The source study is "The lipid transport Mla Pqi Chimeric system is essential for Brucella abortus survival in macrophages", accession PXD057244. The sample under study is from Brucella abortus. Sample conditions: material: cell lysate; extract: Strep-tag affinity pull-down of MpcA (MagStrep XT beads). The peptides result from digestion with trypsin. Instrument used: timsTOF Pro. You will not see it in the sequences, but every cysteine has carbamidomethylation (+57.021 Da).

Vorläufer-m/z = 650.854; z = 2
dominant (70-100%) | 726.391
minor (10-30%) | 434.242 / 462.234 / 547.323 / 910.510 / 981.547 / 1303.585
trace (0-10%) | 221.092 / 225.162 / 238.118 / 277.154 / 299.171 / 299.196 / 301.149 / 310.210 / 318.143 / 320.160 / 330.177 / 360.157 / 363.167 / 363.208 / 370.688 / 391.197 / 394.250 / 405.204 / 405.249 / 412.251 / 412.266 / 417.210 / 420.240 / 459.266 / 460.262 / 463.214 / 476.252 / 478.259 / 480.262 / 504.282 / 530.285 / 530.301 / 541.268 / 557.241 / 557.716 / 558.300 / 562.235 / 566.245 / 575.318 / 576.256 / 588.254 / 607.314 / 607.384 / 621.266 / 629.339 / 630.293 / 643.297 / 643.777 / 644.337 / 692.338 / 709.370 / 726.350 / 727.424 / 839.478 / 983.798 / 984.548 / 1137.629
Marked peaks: 221.092 b2, 299.171 internal-GVAA, 320.160 b3, 391.197 b4, 420.240 y9 2+, 434.242 a5, 462.234 b5, 541.268 y6-NH3, 547.323 a6, 558.300 y6, 575.318 b6, 629.339 y7, 726.391 y8, 839.478 y9, 910.510 y10, 981.547 y11, 1137.629 y13
Plausible peptides:
1) YGVAAIPAGPTGAR, very strong
PTMs: none; Chemical formula: C58H93N17O17; Calculated monoisotopic mass: 1299.6935 Da; Explained intensity: 68%; Bonds covered: 8 of 13; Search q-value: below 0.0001; Species: Brucella abortus